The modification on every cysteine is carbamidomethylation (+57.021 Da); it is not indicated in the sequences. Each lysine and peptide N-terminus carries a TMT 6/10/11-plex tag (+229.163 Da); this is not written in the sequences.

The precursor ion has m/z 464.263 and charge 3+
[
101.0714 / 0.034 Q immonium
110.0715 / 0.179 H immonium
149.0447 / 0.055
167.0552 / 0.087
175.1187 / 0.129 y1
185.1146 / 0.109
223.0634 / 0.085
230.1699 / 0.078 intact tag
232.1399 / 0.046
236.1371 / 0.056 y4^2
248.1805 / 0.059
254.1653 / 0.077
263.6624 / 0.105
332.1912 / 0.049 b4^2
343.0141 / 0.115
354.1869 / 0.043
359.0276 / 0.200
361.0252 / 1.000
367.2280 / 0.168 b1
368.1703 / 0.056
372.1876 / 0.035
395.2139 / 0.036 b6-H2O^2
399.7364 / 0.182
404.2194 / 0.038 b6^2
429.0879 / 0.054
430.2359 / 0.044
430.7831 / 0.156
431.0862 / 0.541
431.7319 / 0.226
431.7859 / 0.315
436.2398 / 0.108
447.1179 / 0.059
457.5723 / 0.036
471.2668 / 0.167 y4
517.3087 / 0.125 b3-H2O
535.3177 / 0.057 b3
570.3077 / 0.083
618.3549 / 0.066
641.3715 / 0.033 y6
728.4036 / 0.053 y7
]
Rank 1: HPAQSGLPAQR
Estimated confidence: 99%
Formula: C57[13C]4H100N19[15N]O17; Calculated monoisotopic mass: 1389.7680 Da; Intensity explained: 23%; Bond coverage: 7 of 10; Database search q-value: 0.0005; Protein's organism: Oceanidesulfovibrio marinus; Order not shown by the fragments: P2-A3, P8-Q10

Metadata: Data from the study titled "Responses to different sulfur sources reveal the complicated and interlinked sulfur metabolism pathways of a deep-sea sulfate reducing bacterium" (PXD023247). Sample organism: Oceanidesulfovibrio marinus. Conditions of this sample: run type: fraction series; strain: CS1; material: cells. Proteolytic enzyme: trypsin. Fragmentation by HCD; spectra measured on Q Exactive Plus.